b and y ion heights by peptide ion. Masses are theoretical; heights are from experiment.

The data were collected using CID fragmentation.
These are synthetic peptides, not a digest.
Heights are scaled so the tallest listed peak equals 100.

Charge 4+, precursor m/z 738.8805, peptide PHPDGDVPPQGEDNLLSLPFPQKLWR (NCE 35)
235.119, 2 [b2];
310.127, 1 [b6^2];
408.188, 6 [b8^2];
414.248, 4 [y6^2];
456.714, 2 [b9^2];
474.282, 1 [y3];
487.782, 2 [y7^2];
520.743, 4 [b10^2];
536.309, 7 [y8^2];
537.984, 2 [y13^3];
549.254, 2 [b11^2];
592.851, 3 [y9^2];
602.377, 3 [y4];
613.775, 3 [b12^2];
619.247, 8 [b6];
636.367, 10 [y10^2];
671.289, 2 [b13^2];
692.909, 15 [y11^2];
713.385, 14 [y18^3];
718.315, 100 [b7];
728.310, 2 [b14^2];
730.436, 3 [y5];
745.736, 5 [y19^3];
749.451, 1 [y12^2];
778.758, 5 [y20^3];
784.852, 8 [b15^2];
806.472, 6 [y13^2];
815.368, 3 [b8];
827.489, 14 [y6];
841.394, 2 [b16^2];
863.986, 9 [y14^2];
864.775, 3 [b24^3];
884.910, 1 [b17^2];
906.801, 14 [y24^3];
928.507, 6 [y15^2];
941.453, 1 [b18^2];
957.018, 42 [y16^2];
974.557, 4 [y7];
1021.047, 8 [y17^2];
1069.573, 90 [y18^2];
1071.610, 29 [y8];
1118.100, 14 [y19^2]

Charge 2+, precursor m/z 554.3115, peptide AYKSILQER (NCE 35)
175.119, 3 [y1];
235.108, 3 [b2];
304.162, 3 [y2];
363.203, 6 [b3];
432.220, 19 [y3];
437.261, 81 [y7^2];
450.235, 10 [b4];
518.793, 13 [y8^2];
545.304, 73 [y4];
563.319, 6 [b5];
658.388, 27 [y5];
676.403, 6 [b6];
745.420, 100 [y6];
804.461, 2 [b7];
873.515, 14 [y7];
933.504, 3 [b8]

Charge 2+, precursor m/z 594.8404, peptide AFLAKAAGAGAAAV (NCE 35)
189.123, 5 [y2];
219.113, 5 [b2];
260.160, 3 [y3];
331.198, 1 [y4];
332.197, 9 [b3];
388.219, 11 [y5];
403.234, 11 [b4];
429.745, 2 [b10^2];
459.256, 10 [y6];
465.264, 24 [b11^2];
485.788, 20 [y12^2];
500.782, 97 [b12^2];
516.278, 42 [y7];
531.329, 12 [b5];
536.301, 100 [b13^2];
559.322, 2 [y13^2];
587.315, 3 [y8];
602.366, 9 [b6];
658.352, 9 [y9];
673.403, 56 [b7];
730.425, 16 [b8];
786.447, 11 [y10];
801.462, 28 [b9];
857.484, 17 [y11];
858.483, 11 [b10];
929.520, 17 [b11];
970.568, 6 [y12];
1000.557, 27 [b12];
1071.595, 5 [b13]

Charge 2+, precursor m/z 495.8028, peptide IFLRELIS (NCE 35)
219.134, 11 [y2];
261.160, 11 [b2];
386.739, 30 [b6^2];
439.261, 6 [y7^2];
443.281, 100 [b7^2];
461.261, 2 [y4];
530.345, 3 [b4];
617.362, 5 [y5];
659.388, 5 [b5];
730.446, 24 [y6];
772.472, 62 [b6];
877.514, 3 [y7];
885.556, 23 [b7]

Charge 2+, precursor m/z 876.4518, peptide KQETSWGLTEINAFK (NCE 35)
294.181, 11 [y2];
365.218, 7 [y3];
386.203, 4 [b3];
409.196, 1 [b7^2];
468.263, 3 [y8^2];
479.261, 18 [y4];
487.251, 4 [b4];
496.774, 7 [y9^2];
516.261, 1 [b9^2];
574.283, 7 [b5];
580.783, 3 [b10^2];
589.814, 3 [y10^2];
592.345, 26 [y5];
633.330, 1 [y11^2];
637.325, 3 [b11^2];
683.854, 3 [y12^2];
694.346, 2 [b12^2];
721.388, 20 [y6];
729.865, 15 [b13^2];
748.375, 7 [y13^2];
760.362, 29 [b6];
803.399, 66 [b14^2];
812.404, 68 [y14^2];
817.384, 11 [b7];
822.436, 64 [y7];
930.468, 22 [b8];
935.520, 19 [y8];
992.541, 100 [y9];
1031.516, 10 [b9];
1160.558, 20 [b10];
1178.620, 47 [y10];
1265.652, 33 [y11];
1273.642, 22 [b11];
1366.700, 33 [y12];
1387.685, 10 [b12];
1458.722, 16 [b13];
1495.743, 36 [y13];
1605.791, 12 [b14];
1623.801, 14 [y14]

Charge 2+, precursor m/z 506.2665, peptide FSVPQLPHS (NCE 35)
235.108, 5 [b2];
334.176, 5 [b3];
340.162, 28 [y3];
389.216, 25 [y7^2];
431.229, 3 [b4];
432.732, 4 [y8^2];
453.246, 8 [y4];
559.287, 2 [b5];
581.304, 3 [y5];
672.372, 4 [b6];
678.357, 100 [y6];
777.425, 10 [y7];
864.457, 2 [y8]

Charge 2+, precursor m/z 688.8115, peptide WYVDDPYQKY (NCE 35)
310.176, 20 [y2];
350.150, 40 [b2];
438.235, 5 [y3];
449.218, 14 [b3];
564.245, 14 [b4];
598.275, 2 [b9^2];
601.298, 3 [y4];
679.272, 12 [b5];
698.351, 50 [y5];
776.325, 1 [b6];
813.378, 26 [y6];
928.405, 46 [y7];
939.388, 8 [b7];
1027.473, 100 [y8];
1067.447, 34 [b8];
1190.536, 8 [y9];
1195.542, 4 [b9]